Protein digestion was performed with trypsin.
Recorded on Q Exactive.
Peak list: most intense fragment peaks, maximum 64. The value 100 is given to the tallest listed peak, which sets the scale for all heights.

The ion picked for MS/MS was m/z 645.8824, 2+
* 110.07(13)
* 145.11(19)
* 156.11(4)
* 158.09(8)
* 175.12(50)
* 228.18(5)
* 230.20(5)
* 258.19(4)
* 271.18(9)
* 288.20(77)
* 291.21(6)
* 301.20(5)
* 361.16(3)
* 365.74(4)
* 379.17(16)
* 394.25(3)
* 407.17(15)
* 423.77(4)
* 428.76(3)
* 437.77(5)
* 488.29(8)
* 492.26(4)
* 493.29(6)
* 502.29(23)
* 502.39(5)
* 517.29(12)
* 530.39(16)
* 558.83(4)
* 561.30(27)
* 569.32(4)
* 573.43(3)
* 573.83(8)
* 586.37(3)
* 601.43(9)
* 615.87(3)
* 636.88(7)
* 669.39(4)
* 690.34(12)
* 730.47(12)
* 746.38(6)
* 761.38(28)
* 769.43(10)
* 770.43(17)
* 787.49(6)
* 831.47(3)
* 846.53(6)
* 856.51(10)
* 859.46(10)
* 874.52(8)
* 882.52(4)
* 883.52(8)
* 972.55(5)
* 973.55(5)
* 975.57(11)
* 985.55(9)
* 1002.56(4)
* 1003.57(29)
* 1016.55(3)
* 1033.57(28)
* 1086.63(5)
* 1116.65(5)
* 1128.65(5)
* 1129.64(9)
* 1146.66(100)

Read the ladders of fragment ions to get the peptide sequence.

The precursor at m/z 645.8824 with charge 2+ has a neutral mass of 1289.750 Da.

y series, read from the C-terminus, starting from water plus a proton (19.018):
y1 175.12: +156.10 = R
y2 288.20: +113.08 = L/I
y ion 561.30: +273.10 = perhaps C(+57.02) + L/I, or S + W (order unknown)
y ion 690.34: +129.04 = E
y ion 761.38: +71.04 = A
y ion 1033.57: +272.19 = K(+144.10)
Step from the final y ion to the whole peptide (MH+): 257.19 = L/I with the terminal +144.10

Beginning at a proton (1.007), read the b ions from the N-terminus:
b1 258.19: +257.18 = L/I with the terminal +144.10
b2 530.39: +272.20 = K(+144.10)
b3 601.43: +71.04 = A
b4 730.47: +129.04 = E
b5 787.49: +57.02 = G
b6 874.52: +87.03 = S
b7 1003.57: +129.05 = E
b8 1116.65: +113.08 = L/I
From the last b ion to the whole peptide (MH+ - H2O): 156.10 = R

The peptide (itraq4)-LK(itraq4)AEGSEIR is the match, with a theoretical mass of 1289.755 Da. The mass differences alone cannot distinguish L from I.

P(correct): 99%
Identified fragments: 145.11 [cleaved tag], 158.09 [y1-NH3], 175.12 [y1], 230.20 [a1], 258.19 [b1], 271.18 [y2-NH3], 288.20 [y2], 365.74 [b4++], 394.25 [b5++], 428.76 [b6-H2O++], 437.77 [b6++], 502.29 [b7++], 502.39 [a2], 517.29 [y8++], 530.39 [b2], 558.83 [b8++], 561.30 [y5], 573.43 [a3], 601.43 [b3], 636.88 [precursor-H2O++], 690.34 [y6], 730.47 [b4], 761.38 [y7], 787.49 [b5], 846.53 [a6], 856.51 [b6-H2O], 874.52 [b6], 975.57 [a7], 985.55 [b7-H2O], 1003.57 [b7], 1016.55 [y8-NH3], 1033.57 [y8], 1116.65 [b8]